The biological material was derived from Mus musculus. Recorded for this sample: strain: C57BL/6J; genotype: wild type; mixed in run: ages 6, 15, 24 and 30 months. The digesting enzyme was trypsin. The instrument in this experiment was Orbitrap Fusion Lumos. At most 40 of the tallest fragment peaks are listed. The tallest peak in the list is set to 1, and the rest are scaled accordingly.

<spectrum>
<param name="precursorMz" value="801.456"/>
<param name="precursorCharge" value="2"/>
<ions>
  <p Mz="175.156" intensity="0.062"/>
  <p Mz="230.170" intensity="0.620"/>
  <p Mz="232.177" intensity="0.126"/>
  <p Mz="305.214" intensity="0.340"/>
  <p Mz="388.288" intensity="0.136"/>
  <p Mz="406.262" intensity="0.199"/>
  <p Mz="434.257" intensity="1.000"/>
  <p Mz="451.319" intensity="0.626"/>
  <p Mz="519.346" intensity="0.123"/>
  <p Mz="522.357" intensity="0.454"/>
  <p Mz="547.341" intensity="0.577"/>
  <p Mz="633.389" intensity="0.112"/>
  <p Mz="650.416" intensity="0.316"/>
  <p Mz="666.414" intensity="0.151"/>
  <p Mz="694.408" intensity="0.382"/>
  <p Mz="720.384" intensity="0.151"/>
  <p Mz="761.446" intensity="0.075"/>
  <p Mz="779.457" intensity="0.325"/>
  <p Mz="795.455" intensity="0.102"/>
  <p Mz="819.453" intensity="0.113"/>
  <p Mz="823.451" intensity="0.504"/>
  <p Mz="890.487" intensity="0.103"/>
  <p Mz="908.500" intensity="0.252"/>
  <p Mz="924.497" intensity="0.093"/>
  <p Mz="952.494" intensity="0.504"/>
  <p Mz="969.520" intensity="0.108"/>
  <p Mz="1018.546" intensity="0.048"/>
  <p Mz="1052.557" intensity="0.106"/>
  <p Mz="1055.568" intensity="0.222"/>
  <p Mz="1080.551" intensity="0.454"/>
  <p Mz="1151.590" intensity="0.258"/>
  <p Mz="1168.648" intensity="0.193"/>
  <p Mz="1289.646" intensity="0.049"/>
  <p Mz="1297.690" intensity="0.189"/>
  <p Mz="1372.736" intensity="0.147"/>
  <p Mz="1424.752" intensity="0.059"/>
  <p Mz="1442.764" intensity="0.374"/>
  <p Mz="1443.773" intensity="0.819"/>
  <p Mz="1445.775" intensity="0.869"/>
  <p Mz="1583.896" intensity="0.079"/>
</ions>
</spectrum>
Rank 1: (tmtpro)-Q(deam)LFEEQAK(tmtpro) (secure, 99%)
Mods: a TMTpro tag on the N-terminus, deamidation on Q1 and a TMTpro tag on K8 | Chemical formula: C60[13C]14H118N12[15N]4O22 | Theoretical neutral mass: 1600.8958 Da | Intensity explained: 65% | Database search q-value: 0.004 | From protein: Lysine--tRNA ligase (Kars1, Q99MN1) | Location: 508-515 | Taxon: Mus musculus | Measured neutral mass: 1600.897 Da | Order not fixed by the main ion series: none
Peaks accounted for:
  451.319 y1
  522.357 y2
  650.416 y3
  779.457 y4
  908.500 y5
  1055.568 y6
  1168.648 y7
  434.257 b1
  547.341 b2
  694.408 b3
  823.451 b4
  952.494 b5
  1080.551 b6
  1151.590 b7
  633.389 y3-NH3
  761.446 y4-H2O
  890.487 y5-H2O
  406.262 a1
  519.346 a2
  666.414 a3
  795.455 a4
  924.497 a5
  1052.557 a6
  305.214 cleaved tag